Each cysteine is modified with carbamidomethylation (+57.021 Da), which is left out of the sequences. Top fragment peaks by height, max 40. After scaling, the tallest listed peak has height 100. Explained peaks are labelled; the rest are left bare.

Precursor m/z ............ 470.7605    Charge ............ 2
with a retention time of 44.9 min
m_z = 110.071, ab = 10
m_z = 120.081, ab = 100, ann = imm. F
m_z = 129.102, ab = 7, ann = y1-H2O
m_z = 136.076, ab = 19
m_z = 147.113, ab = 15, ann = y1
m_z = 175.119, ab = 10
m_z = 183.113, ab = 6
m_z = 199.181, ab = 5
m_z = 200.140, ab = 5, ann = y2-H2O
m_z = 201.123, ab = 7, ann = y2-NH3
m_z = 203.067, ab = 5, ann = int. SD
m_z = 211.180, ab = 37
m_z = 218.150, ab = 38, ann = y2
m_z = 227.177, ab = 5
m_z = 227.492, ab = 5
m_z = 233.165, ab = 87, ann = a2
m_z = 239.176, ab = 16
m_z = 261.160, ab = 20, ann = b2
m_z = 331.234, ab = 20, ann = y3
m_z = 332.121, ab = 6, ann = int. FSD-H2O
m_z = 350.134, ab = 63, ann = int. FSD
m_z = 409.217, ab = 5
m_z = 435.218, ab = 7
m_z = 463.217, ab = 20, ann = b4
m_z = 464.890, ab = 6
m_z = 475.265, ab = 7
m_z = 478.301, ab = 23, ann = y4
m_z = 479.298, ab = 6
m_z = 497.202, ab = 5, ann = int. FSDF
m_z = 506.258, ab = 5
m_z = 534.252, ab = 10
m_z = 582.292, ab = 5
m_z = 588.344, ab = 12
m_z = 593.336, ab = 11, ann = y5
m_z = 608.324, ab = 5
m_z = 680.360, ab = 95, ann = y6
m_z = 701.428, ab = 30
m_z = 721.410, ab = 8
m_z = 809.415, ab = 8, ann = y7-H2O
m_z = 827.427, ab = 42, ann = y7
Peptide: LFSDFLAK (prob. 99%)
Mods: none; Elemental formula: C46H69N9O12; Calculated mass: 939.5066 Da; Backbone bonds with an ion: 7 of 7; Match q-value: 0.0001; Protein match: Glutathione S-transferase (GSTM1, A4IFG0); Observed mass: 939.506 Da

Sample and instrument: Sampled organism(s): Bos taurus. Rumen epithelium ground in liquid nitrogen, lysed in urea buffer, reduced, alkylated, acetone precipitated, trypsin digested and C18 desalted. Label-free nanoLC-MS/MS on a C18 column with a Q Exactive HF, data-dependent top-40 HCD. Sample details: strain: Holstein; material: rumen epithelium. Proteolysis was carried out with trypsin. The instrument was Q Exactive HF, and the fragmentation method was HCD.